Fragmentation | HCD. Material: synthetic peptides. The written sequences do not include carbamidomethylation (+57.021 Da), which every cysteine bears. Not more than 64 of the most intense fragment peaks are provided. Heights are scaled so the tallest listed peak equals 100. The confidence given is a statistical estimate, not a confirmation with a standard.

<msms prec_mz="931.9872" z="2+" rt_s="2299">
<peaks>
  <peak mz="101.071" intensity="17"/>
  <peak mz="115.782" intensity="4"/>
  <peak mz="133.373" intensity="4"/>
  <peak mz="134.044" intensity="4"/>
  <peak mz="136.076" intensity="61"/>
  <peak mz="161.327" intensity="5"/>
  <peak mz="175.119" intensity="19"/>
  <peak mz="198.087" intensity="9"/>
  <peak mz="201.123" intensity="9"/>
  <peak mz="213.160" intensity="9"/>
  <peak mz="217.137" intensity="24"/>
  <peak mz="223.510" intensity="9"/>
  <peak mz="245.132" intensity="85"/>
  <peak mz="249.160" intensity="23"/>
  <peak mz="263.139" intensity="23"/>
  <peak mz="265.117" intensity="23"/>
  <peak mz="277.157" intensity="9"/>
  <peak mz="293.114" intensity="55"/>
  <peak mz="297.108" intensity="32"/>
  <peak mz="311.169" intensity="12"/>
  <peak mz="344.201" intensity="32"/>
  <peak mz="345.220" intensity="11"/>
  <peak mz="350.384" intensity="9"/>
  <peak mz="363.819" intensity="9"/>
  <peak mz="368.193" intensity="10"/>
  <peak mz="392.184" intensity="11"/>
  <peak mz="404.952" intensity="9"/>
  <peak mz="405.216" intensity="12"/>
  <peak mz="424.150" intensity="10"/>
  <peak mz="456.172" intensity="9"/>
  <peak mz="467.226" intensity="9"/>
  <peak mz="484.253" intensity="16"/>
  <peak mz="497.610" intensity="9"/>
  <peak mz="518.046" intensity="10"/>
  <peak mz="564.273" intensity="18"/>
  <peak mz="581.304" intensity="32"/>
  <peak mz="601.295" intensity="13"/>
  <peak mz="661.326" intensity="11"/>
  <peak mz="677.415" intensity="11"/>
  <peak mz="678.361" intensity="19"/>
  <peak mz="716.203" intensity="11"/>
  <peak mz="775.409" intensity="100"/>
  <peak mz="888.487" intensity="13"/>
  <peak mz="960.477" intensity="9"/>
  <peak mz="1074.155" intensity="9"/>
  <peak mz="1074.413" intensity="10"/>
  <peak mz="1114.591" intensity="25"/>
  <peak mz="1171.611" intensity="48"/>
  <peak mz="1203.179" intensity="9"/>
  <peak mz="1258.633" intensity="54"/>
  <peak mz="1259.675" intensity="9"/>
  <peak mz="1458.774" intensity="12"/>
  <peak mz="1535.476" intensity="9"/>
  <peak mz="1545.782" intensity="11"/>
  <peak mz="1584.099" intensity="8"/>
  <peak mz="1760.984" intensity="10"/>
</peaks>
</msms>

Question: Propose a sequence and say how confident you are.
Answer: YLQSLSGPELPPPPPDR [0.99]

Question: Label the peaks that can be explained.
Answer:
101.071,imm Q
136.076,imm Y
175.119,y1
201.123,internal SL
249.160,a2
277.157,b2
405.216,b3
467.226,y4-NH3
484.253,y4
564.273,y5-NH3
581.304,y5
661.326,y6-NH3
678.361,y6
775.409,y7
888.487,y8
1114.591,y10
1171.611,y11
1258.633,y12
1458.774,y14